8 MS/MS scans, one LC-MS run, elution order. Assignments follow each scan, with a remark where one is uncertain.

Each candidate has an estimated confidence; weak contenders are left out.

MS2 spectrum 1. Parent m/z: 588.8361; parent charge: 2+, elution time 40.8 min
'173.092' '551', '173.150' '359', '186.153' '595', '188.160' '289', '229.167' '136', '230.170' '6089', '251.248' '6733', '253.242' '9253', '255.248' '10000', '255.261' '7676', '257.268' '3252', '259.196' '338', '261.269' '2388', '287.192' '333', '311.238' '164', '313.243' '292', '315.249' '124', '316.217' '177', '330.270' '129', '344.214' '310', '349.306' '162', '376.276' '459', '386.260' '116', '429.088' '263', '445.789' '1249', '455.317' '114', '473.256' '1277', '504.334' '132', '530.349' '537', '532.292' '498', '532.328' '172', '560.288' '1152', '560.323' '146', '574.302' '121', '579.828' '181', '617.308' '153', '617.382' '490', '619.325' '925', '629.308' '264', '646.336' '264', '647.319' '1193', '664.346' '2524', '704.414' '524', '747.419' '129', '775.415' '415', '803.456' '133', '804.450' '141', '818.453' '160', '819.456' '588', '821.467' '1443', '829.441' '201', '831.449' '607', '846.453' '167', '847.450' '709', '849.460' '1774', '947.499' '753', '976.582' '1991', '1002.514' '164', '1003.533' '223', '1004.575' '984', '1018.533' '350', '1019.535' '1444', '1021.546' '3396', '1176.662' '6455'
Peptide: (tmt)-GGESSK(tmt)PG - fair
Interpreted peaks:
y2	173.092
y3	530.349
y4	617.382
y5	704.414
b1	287.192
b2	344.214
b3	473.256
b4	560.288
b5	647.319
b6	1004.575
b5-H2O	629.308
a1	259.196
a2	316.217
a4	532.292
a5	619.325
a6	976.582
parent-H2O²⁺	579.828
parent	1176.662
tag ion	230.170

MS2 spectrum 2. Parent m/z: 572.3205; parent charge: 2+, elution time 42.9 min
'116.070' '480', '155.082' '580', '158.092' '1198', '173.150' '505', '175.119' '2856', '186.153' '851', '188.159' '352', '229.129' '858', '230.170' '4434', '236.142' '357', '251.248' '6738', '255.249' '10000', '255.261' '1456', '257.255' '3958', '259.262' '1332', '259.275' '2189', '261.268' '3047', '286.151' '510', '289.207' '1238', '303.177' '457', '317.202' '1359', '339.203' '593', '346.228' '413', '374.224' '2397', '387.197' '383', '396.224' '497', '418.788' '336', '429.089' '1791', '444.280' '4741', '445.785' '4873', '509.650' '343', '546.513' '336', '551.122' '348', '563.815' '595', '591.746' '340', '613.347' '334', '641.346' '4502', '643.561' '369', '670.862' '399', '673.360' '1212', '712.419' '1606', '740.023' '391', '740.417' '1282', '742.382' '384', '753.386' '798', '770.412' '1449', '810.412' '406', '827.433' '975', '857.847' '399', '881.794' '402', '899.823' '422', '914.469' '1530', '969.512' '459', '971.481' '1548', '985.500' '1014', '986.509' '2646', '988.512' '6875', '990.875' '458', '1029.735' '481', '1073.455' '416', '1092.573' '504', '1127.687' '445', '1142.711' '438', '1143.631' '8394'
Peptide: (tmt)-SGPP(ox)GVTGAR - fair
Interpreted peaks:
y1	175.119
y3	303.177
y7	673.360
y8	770.412
y9	827.433
b1	317.202
b2	374.224
b5	641.346
b6	740.417
b9	969.512
y1-NH3	158.092
y2-NH3	229.129
y3-NH3	286.151
y4-NH3	387.197
y8-NH3	753.386
y9-NH3	810.412
a1	289.207
a2	346.228
a5	613.347
a6	712.419
parent	1143.631
tag ion	230.170

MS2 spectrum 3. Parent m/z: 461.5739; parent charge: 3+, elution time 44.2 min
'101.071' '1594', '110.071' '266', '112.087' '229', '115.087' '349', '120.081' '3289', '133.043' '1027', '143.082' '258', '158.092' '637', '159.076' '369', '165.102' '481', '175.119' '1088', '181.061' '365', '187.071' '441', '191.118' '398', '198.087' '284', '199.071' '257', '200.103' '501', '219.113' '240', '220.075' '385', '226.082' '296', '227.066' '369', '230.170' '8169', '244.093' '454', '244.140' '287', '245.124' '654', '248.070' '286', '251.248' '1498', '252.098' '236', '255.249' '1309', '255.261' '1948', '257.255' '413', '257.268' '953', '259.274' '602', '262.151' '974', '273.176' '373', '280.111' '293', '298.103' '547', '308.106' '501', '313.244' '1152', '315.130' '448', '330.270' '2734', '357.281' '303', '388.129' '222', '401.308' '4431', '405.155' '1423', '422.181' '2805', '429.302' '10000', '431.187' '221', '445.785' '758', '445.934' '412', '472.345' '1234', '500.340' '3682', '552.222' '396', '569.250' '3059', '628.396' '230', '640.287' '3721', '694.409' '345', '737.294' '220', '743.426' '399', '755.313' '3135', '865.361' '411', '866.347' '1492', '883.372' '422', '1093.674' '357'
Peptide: K(tmt)AAQDAFC(cam)SR - firm
Interpreted peaks:
y1	175.119
y2	262.151
y3	422.181
y4	569.250
y5	640.287
y6	755.313
y7	883.372
b2	429.302
b3	500.340
b4	628.396
b5	743.426
y1-NH3	158.092
y2-H2O	244.140
y2-NH3	245.124
y3-NH3	405.155
y4-NH3	552.222
y7-H2O	865.361
y7-NH3	866.347
a1	330.270
a2	401.308
a3	472.345
int AA-CO	115.087
int AA	143.082
int DA-CO	159.076
int DA	187.071
int AF-CO	191.118
int AQ	200.103
int AF	219.113
int C(cam)S-CO	220.075
int QD	244.093
int C(cam)S	248.070
int FC(cam)-CO	280.111
int FC(cam)	308.106
int AQD	315.130
imm(Q)	101.071
imm(R-NH3)	112.087
imm(F)	120.081
imm(C(cam))	133.043
tag ion	230.170

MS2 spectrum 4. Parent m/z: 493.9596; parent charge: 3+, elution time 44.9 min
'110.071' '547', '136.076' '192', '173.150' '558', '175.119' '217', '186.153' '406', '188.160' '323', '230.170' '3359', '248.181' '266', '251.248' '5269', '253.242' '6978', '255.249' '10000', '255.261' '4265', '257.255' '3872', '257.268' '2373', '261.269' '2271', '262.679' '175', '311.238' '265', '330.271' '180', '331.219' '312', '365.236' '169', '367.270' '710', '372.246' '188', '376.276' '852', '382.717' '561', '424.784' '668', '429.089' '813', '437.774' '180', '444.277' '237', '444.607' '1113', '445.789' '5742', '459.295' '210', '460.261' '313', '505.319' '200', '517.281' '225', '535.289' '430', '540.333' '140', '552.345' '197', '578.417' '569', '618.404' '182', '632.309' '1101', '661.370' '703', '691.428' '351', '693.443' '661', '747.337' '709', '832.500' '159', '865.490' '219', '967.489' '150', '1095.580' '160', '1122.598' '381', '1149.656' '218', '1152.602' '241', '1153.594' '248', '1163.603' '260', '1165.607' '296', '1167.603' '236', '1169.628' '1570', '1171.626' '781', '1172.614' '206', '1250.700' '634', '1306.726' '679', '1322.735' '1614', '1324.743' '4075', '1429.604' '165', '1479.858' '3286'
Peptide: (tmt)-TEGN(deam)DK(tmt)K(tmt) - good
Interpreted peaks:
y1	376.276
y2²⁺	367.270
y3²⁺	424.784
y6	1149.656
b1	331.219
b2	460.261
b3	517.281
b4	632.309
b5	747.337
parent	1479.858
tag ion	230.170

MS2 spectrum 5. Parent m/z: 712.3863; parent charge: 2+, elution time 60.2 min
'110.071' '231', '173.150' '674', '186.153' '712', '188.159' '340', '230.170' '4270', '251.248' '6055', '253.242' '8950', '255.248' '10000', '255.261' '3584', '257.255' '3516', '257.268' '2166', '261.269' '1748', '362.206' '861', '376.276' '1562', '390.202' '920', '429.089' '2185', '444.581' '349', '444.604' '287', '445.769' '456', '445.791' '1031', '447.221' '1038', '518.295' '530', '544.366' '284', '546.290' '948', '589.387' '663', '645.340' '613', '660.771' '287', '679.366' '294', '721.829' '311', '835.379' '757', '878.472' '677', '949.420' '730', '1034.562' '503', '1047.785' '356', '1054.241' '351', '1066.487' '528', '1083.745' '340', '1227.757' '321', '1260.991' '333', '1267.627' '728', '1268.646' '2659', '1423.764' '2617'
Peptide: (tmt)-C(cam)GVSSN(deam)NVK(tmt) - fair
Interpreted peaks:
y1	376.276
y3	589.387
y6	878.472
y8	1034.562
b1	390.202
b2	447.221
b3	546.290
b6	835.379
b7	949.420
a1	362.206
a3	518.295
parent	1423.764
tag ion	230.170

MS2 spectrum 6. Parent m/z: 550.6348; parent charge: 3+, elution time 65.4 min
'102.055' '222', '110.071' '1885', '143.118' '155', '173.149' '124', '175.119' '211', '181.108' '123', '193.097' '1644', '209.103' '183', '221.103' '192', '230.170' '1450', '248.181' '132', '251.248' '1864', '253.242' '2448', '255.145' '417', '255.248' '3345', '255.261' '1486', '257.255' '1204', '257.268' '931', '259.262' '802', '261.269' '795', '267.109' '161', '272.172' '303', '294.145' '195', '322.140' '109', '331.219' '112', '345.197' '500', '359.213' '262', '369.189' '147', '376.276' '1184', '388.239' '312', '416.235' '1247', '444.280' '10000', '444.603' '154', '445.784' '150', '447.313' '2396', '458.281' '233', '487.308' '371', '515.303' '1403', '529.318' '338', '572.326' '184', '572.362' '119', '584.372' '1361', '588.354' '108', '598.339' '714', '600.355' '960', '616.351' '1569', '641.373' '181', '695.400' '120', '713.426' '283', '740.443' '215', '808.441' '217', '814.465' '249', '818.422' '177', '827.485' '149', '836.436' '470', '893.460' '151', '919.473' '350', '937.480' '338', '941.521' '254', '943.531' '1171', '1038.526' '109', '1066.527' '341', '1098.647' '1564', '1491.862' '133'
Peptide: none found

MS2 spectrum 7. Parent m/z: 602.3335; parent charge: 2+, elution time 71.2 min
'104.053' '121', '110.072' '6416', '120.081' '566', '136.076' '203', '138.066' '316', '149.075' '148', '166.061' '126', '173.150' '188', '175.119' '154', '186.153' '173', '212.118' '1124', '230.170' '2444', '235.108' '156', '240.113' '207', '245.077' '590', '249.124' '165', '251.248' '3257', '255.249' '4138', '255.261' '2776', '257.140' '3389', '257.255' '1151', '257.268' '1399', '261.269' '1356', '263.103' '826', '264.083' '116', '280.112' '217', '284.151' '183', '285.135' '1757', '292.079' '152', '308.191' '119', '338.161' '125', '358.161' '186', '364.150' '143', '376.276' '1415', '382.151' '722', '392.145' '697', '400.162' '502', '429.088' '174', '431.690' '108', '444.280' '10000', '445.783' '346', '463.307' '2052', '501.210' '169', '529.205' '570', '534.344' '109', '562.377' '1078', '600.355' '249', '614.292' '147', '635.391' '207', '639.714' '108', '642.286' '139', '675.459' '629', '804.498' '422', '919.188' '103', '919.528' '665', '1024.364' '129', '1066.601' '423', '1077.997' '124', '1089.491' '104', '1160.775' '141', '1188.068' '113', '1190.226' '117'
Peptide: HFDELVSK(tmt) - firm
Interpreted peaks:
y1	376.276
y2	463.307
y3	562.377
y4	675.459
y5	804.498
y6	919.528
y7	1066.601
b2	285.135
b3	400.162
b4	529.205
b5	642.286
b3-H2O	382.151
a2	257.140
a4	501.210
a5	614.292
int DEL	358.161
int FDE	392.145
imm(H)	110.072
imm(F)	120.081
tag ion	230.170

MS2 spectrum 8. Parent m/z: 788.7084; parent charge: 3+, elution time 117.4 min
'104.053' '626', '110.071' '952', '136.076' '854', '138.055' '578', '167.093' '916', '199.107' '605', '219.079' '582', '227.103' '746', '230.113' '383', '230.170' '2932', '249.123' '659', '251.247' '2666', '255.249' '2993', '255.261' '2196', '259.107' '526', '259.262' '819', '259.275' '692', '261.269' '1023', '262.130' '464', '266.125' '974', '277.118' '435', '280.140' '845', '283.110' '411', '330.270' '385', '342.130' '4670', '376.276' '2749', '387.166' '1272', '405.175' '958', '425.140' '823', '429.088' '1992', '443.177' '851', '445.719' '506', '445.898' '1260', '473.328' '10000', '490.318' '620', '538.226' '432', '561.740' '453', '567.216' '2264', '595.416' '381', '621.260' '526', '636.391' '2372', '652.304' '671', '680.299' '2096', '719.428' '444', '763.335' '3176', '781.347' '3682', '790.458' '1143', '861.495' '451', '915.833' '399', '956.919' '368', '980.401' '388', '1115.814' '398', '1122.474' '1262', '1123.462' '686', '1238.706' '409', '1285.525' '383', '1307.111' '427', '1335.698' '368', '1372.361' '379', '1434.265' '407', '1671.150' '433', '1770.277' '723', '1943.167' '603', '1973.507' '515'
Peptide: AAHGDDITPEDVMSAAM(ox)YPK(tmt) - tentative; AAHGDDITPEDVM(ox)SAAMYPK(tmt) - tentative
The peaks do not settle the modification site.
Interpreted peaks for the leading candidate:
y1	376.276
y2	473.328
y3	636.391
b3	280.140
b6	567.216
b7	680.299
b8	781.347
b11	1122.474
b11²⁺	561.740
y4-CH4SO	719.428
b3-H2O	262.130
b8-H2O	763.335
a7	652.304
int TP	199.107
int MS	219.079
int PE	227.103
int SAA	230.113
int AHG	266.125
int PED	342.130
int HGDD	425.140
int TPED	443.177
imm(M)	104.053
imm(H)	110.071
imm(Y)	136.076
tag ion	230.170

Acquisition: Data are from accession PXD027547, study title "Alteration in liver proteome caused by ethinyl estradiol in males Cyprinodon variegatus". The specimen is from Cyprinodon variegatus. Conditions of this sample: run type: fraction series; material: liver; sex: male; TMT mix: 5 ethinyl estradiol 100 ng/L pools and 5 solvent control (DMSO) pools; time: 7 days exposure. The digestion used trypsin. These spectra were measured on LTQ Orbitrap Elite.